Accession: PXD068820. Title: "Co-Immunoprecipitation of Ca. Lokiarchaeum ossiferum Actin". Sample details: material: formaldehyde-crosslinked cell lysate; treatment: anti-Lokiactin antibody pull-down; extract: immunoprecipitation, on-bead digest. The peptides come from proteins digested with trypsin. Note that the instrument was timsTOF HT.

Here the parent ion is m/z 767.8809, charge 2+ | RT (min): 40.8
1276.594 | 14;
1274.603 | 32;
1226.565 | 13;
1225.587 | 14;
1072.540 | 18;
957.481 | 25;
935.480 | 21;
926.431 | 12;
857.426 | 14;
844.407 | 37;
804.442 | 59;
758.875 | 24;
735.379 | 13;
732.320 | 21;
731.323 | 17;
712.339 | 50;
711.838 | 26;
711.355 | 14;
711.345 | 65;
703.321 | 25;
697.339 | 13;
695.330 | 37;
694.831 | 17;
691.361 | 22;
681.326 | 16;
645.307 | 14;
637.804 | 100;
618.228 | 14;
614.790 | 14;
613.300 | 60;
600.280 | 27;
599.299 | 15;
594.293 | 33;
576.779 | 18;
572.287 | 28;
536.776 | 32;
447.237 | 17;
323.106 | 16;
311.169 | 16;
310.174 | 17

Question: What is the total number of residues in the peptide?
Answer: The peptide has 12 residues.

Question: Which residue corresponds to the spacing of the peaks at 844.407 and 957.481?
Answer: A difference of 113.074 is observed; it matches leucine or isoleucine (L/I), residue mass 113.084.

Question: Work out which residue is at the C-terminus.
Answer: Lysine, i.e. K.

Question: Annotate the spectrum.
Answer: y10^2 (637.804), y11^2 (711.345), b10^2 (613.300), y6 (804.442), b7 (844.407), y9^2 (594.293), y10 (1274.603), y8^2 (536.776), a5 (572.287), b5 (600.280), b8 (957.481), a6 (703.321), precursor-H2O^2 (758.875), y5 (691.361), y7 (935.480), y8 (1072.540), b6 (731.323), y2 (310.174), b11^2 (694.831), y3 (447.237), b10 (1225.587)

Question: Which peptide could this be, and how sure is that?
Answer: IFSDHMLIMHYK
Assignment confidence: confident

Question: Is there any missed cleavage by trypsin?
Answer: None.

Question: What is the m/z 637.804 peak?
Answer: For m/z 637.804, the assignment is y10^2: the last 10 residues (SDHMLIMHYK), charge 2+.